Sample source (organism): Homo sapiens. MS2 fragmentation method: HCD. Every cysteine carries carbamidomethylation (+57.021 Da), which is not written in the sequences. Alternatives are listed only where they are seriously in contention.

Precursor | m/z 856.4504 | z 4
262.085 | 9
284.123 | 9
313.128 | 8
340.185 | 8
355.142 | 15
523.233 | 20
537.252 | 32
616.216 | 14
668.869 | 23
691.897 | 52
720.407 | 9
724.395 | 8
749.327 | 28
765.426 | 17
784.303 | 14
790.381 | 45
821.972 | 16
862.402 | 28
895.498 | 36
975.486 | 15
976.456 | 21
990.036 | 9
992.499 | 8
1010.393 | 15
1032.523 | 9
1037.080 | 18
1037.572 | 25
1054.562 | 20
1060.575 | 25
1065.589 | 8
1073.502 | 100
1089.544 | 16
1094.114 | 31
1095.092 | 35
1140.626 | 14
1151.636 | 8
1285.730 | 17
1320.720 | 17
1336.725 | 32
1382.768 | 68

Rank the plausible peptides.
TCPPCPAPELLGGPSVFLFPPKPKDTLMISR
Reliability: 0.99

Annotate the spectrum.
1382.77	y12
691.90	y12(2+)
895.50	y15(2+)
1094.11	y20(2+)
1060.58	y9
523.23	int(PPCPA)
1054.56	b29(3+)
1037.08	y18(2+)
1285.73	y11
765.43	y13(2+)
821.97	y14(2+)
355.14	int(CPP)
1010.39	b9
616.22	b5
784.30	b7
262.09	b2
720.41	y6
1065.59	y19(2+)
340.19	int(PEL)

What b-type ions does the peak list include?
b2, b5, b7, b9 and b29.